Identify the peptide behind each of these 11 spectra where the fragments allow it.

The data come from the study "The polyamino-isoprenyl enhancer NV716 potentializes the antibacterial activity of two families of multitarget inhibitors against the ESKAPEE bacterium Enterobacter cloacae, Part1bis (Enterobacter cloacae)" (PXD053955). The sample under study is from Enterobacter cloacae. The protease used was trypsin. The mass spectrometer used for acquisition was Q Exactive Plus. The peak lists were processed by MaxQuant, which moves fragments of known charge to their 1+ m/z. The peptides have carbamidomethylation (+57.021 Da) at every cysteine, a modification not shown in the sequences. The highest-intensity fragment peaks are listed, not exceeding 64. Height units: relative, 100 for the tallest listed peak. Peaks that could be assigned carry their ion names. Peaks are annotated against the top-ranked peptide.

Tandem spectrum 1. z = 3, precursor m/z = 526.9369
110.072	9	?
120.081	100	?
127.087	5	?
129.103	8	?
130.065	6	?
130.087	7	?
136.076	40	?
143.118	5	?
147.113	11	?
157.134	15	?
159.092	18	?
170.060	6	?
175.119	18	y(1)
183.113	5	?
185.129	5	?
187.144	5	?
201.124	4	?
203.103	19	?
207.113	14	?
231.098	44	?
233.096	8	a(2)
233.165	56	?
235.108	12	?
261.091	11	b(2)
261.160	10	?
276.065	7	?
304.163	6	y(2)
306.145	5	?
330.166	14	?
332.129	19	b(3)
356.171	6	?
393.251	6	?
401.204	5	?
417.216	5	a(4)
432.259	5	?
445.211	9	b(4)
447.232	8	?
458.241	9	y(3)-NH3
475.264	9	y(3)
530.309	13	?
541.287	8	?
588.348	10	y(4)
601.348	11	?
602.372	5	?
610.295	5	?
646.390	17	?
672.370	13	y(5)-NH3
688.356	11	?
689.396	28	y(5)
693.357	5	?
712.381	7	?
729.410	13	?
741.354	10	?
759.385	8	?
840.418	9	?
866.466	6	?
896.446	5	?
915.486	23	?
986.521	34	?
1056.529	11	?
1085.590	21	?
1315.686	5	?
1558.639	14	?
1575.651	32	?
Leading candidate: MEAIINSMTLK[Carbamyl]ER
Certainty: fairly high, 90%
Not ruled out: none close
Mods: carbamylation on K11
Chemical formula: C65H115N19O22S2
Bonds covered: 8 of 12

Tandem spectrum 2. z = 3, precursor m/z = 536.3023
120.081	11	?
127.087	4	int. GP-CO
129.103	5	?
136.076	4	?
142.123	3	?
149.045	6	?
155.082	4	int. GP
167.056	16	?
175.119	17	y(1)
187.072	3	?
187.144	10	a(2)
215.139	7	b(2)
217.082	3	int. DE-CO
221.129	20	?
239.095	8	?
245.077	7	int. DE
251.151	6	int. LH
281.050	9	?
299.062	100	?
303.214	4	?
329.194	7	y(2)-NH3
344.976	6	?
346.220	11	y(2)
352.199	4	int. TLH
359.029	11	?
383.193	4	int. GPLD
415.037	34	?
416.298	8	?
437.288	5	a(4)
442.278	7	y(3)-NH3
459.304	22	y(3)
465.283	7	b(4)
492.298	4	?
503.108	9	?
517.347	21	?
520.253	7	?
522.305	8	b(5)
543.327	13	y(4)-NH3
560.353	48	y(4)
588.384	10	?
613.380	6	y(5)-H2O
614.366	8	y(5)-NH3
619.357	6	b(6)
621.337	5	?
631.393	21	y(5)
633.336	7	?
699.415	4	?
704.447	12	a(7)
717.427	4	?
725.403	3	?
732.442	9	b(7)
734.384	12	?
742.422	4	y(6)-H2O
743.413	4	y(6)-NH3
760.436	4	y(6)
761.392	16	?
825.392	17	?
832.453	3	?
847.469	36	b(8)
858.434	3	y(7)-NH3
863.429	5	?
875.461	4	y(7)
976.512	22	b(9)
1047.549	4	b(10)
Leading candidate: LTLHGPLDEATLK[Carbamyl]R
Certainty: fairly high, 90%
Not ruled out: none close
Mods: carbamylation on K13
Chemical formula: C70H119N21O22
Bonds covered: 11 of 13

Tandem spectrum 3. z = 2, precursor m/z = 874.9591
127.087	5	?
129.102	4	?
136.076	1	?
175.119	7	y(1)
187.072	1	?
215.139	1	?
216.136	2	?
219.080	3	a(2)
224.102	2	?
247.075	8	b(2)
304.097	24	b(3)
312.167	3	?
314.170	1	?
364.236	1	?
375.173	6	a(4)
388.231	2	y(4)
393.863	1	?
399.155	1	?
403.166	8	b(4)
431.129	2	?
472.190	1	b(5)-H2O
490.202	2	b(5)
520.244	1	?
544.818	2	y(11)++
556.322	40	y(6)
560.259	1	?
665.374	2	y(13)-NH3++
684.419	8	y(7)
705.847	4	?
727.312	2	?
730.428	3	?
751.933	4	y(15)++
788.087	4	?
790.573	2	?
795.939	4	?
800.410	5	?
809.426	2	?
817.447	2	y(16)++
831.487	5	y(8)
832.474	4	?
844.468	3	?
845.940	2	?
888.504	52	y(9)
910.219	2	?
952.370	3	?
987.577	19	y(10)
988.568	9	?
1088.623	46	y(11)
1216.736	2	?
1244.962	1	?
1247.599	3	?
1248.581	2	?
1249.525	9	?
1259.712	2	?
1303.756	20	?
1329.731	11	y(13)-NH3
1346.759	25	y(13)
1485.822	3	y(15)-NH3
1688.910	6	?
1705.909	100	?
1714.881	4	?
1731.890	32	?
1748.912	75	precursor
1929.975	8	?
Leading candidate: DMGVSK[Carbamyl]TVGFKPAGGVR
Certainty: fairly high, 90%
Not ruled out: none close
Mods: carbamylation on K6
Chemical formula: C75H125N23O23S
Bonds covered: 13 of 16

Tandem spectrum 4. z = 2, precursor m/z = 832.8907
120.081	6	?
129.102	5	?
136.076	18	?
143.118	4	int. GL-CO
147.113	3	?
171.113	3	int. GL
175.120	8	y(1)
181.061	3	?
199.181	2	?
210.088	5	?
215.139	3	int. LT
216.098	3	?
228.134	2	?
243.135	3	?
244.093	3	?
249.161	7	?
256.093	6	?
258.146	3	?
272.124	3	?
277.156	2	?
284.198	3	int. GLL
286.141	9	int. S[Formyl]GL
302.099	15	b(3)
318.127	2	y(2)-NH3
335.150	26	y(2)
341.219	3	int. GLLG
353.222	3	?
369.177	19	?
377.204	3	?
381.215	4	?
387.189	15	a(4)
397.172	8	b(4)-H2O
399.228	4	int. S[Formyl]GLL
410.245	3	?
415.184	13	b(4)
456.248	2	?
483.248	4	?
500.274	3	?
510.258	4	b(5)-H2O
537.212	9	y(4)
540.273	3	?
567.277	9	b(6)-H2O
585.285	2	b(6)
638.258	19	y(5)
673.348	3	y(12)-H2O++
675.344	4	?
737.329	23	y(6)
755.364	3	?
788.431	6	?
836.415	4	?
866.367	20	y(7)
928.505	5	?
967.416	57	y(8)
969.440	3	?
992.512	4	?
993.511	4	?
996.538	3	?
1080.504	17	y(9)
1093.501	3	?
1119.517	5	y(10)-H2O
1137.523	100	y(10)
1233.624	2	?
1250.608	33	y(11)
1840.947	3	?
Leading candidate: ES[Formyl]GLLGLTEVTSDCR
Certainty: low, 45%
Not ruled out: [Formyl]-ESGLLGLTEVTSDCR (very low, 35%)
Same sequence; the site is what is uncertain.

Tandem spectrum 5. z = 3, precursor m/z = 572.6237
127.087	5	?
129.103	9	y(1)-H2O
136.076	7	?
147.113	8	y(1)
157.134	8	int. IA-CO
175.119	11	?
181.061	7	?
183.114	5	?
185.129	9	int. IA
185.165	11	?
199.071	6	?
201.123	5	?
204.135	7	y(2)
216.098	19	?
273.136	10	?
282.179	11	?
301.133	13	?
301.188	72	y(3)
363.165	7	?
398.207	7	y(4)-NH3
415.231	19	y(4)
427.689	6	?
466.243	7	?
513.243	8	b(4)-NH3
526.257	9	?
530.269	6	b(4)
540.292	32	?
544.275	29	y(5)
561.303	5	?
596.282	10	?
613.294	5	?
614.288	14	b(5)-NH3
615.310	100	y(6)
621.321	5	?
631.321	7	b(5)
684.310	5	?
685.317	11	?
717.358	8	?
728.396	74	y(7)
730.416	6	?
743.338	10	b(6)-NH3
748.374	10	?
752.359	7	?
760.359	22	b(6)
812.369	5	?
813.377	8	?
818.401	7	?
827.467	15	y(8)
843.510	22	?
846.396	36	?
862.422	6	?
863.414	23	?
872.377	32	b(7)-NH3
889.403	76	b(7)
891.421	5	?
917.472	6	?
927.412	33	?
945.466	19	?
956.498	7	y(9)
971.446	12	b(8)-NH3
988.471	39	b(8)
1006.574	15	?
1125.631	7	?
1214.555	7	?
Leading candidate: SRDK[Carbamyl]TEEVIAENPGK
Certainty: fairly high, 90%
Not ruled out: none close
Mods: carbamylation on K4
Chemical formula: C70H118N22O28
Bonds covered: 11 of 14

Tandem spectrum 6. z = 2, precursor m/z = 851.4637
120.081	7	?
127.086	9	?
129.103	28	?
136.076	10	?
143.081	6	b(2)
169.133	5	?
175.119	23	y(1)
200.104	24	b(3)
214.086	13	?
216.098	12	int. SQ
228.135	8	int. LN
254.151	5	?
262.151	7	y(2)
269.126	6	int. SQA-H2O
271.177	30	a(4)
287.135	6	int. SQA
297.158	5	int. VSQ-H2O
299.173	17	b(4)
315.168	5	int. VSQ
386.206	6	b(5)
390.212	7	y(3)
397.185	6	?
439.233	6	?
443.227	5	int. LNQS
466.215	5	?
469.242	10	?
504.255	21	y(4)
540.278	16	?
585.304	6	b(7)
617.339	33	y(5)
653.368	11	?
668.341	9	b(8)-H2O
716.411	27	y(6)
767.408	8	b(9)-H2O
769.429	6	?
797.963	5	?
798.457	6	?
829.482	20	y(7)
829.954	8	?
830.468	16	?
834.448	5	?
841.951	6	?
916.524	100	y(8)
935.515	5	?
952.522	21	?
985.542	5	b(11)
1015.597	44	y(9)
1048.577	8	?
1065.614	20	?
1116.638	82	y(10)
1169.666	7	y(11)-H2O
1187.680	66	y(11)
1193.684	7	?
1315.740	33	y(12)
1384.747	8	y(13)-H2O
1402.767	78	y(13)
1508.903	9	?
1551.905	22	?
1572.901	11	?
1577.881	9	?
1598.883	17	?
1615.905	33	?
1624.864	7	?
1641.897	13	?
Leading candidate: AAGVSQATVSLVLNQSR selected as M+1
Certainty: fairly high, 90%
Not ruled out: none close
Mods: none
Chemical formula: C71H125N23O25
Bonds covered: 15 of 16

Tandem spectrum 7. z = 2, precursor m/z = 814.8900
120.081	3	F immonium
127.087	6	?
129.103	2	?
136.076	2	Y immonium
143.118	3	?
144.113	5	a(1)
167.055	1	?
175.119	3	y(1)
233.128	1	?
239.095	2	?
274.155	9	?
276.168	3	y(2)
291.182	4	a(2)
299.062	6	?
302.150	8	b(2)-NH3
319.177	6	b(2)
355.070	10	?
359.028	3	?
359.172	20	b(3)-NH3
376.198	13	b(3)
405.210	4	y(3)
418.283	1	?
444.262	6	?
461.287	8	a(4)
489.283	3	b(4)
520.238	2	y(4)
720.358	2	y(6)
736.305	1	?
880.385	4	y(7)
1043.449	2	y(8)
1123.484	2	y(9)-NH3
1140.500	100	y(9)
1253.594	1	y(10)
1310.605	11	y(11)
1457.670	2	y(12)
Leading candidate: K[Carbamyl]FGIPYCSIDETR
Certainty: medium, 80%
Not ruled out: [Carbamyl]-KFGIPYCSIDETR (very low, 5%)
Same sequence; the site is what is uncertain.

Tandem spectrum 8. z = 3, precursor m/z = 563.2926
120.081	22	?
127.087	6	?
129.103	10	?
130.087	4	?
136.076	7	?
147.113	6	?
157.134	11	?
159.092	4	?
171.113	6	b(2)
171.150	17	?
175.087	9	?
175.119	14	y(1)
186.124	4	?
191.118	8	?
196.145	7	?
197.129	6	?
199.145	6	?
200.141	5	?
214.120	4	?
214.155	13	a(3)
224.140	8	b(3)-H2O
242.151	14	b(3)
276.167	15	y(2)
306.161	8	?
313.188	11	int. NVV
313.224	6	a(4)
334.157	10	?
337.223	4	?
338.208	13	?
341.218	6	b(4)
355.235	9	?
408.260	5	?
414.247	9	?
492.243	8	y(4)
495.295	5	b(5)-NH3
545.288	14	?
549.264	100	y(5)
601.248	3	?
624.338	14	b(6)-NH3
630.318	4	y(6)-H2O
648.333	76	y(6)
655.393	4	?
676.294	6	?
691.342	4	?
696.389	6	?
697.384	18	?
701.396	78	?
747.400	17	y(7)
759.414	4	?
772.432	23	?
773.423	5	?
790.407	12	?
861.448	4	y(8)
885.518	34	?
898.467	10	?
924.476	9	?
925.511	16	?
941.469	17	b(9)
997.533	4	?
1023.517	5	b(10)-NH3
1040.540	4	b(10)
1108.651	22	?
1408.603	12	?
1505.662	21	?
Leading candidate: IGAVK[Carbamyl]EGENVVGSETR
Certainty: fairly high, 90%
Not ruled out: none close
Mods: carbamylation on K5
Chemical formula: C69H118N22O27
Bonds covered: 10 of 15

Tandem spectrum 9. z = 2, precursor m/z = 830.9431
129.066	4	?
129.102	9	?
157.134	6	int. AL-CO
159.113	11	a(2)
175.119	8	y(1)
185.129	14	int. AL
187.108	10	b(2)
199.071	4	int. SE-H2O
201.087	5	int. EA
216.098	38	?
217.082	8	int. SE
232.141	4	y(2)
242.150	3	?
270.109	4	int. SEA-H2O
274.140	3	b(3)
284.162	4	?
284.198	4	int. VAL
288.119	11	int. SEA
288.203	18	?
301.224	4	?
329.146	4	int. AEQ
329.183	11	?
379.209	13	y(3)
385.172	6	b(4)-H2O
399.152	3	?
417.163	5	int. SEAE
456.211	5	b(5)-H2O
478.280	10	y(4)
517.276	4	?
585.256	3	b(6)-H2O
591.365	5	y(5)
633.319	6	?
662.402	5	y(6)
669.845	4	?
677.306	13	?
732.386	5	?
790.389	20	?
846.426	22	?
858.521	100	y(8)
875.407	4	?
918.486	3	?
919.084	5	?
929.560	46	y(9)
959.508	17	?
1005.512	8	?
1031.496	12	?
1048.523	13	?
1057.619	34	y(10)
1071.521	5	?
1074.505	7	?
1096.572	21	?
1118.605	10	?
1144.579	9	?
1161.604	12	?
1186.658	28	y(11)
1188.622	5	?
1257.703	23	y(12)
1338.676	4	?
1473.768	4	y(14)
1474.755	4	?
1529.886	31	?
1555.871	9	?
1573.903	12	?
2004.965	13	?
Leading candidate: SVSEAEQAPVALVFGR selected as M+1
Certainty: high, 99%
Not ruled out: none close
Mods: none
Chemical formula: C73H118N20O24
Bonds covered: 13 of 15

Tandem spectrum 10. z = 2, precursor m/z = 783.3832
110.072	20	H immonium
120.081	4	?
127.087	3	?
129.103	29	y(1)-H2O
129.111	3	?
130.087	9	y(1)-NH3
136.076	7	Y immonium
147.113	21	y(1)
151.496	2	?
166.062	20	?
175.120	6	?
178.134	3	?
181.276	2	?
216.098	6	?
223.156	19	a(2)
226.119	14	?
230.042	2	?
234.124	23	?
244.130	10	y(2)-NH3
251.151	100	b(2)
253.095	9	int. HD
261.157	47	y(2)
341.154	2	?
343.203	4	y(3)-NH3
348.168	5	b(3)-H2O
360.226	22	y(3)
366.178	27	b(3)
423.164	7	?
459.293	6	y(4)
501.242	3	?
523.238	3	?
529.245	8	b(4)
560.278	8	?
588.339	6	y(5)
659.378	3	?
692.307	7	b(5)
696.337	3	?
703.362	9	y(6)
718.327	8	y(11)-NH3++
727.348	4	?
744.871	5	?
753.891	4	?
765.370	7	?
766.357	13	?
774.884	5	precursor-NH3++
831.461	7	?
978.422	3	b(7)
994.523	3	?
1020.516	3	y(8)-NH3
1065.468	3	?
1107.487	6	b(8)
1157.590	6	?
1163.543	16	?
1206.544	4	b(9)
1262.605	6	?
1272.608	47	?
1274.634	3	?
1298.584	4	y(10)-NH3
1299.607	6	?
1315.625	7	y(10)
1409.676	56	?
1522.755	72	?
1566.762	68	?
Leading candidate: LHDYYK[Carbamyl]DEVVNK
Certainty: fairly high, 90%
Not ruled out: none close
Mods: carbamylation on K6
Chemical formula: C70H104N18O23
Bonds covered: 10 of 11

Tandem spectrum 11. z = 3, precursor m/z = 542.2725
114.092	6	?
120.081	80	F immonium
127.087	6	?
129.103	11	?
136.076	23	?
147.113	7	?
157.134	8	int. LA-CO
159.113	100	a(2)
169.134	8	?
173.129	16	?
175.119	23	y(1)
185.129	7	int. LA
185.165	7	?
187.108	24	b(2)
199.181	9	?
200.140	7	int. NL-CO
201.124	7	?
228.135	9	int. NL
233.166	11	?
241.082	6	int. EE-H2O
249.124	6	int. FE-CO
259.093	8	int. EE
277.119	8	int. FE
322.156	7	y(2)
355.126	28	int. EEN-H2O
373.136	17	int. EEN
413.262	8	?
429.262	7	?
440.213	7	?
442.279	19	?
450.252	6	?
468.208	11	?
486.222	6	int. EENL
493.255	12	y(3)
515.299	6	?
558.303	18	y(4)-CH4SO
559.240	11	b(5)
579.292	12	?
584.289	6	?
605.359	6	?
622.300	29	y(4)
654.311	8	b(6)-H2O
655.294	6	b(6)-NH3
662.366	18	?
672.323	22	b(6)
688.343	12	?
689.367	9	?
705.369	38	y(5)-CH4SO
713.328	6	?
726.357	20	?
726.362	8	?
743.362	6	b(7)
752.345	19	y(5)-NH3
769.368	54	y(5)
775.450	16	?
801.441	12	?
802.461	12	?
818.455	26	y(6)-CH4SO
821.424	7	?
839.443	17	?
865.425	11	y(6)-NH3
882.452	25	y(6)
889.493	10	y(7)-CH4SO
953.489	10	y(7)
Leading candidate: SVEENLALFEK[Carbamyl]M[Oxidation]R
Certainty: fairly high, 90%
Not ruled out: none close
Mods: carbamylation on K11 and oxidation on M12
Chemical formula: C69H113N19O24S
Bonds covered: 9 of 12